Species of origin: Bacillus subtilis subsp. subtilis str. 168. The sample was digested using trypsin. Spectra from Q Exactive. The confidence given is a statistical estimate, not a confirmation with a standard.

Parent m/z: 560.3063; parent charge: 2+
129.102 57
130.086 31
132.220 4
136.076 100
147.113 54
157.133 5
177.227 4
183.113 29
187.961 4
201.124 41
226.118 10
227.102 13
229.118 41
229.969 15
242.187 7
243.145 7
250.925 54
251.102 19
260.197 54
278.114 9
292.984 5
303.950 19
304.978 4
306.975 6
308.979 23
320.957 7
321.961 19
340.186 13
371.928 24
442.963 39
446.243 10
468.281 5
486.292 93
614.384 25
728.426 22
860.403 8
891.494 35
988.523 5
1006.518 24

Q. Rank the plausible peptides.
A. LDYNKPELK (high, 99%)

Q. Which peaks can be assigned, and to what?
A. 129.102 = y1-H2O+; 130.086 = y1-NH3+; 136.076 = Imm-Y; 147.113 = y1+; 201.124 = a2+; 227.102 = internal-PE; 229.118 = b2+; 242.187 = y2-H2O+; 243.145 = internal-NK; 260.197 = y2+; 278.114 = internal-YN; 340.186 = internal-PEL; 446.243 = y7++; 468.281 = y4-H2O+; 486.292 = y4+; 614.384 = y5+; 728.426 = y6+; 860.403 = b7+; 891.494 = y7+; 988.523 = y8-H2O+; 1006.518 = y8+

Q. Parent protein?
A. Sucrose-6-phosphate hydrolase (sacA, P07819), residues 260 to 268.

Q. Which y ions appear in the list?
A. y1, y2, y4, y5, y6, y7 and y8.